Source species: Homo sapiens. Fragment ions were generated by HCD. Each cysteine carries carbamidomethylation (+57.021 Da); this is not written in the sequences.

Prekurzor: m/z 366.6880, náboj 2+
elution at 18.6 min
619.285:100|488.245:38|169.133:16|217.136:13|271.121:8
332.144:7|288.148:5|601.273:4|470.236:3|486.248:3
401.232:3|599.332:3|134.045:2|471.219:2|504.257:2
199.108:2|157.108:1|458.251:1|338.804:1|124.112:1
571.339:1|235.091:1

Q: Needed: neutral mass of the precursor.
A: From (m/z − 1.00728) × 2 we get 731.361 Da.

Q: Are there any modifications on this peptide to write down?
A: None.

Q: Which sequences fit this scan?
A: IMRPTD
Match confidence: 99%

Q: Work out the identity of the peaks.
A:
y5	619.285
y4	488.245
a2	217.136
y3	332.144
int(MR)	288.148
y5-H2O	601.273
y4-H2O	470.236
int(MRPT)	486.248
b3	401.232
b5	599.332
y1	134.045
y4-NH3	471.219
int(PT)	199.108
a5	571.339
y2	235.091